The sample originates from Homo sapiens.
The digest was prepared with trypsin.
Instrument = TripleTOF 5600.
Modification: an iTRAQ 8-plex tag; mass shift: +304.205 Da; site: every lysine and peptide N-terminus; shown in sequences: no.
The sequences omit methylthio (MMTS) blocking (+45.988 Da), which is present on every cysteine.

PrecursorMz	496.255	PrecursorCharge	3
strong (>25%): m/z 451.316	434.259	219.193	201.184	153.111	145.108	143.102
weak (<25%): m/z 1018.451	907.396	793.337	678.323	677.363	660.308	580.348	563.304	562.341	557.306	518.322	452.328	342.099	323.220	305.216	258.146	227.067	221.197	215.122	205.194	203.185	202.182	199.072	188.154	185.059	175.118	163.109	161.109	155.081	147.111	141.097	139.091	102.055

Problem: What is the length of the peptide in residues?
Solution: 7 residues.

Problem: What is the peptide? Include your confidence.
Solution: EEDDNEK (confidence 99%)

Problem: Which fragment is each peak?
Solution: 102.055 Imm-E; 434.259 b1; 451.316 y1; 562.341 y2-H2O; 563.304 b2; 660.308 b3-H2O; 678.323 b3; 793.337 b4; 907.396 b5

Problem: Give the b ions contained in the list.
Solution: b1, b2, b3, b4 and b5.

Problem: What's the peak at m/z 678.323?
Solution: Identity of m/z 678.323: b3 - the first 3 residues (EED), charge 1+.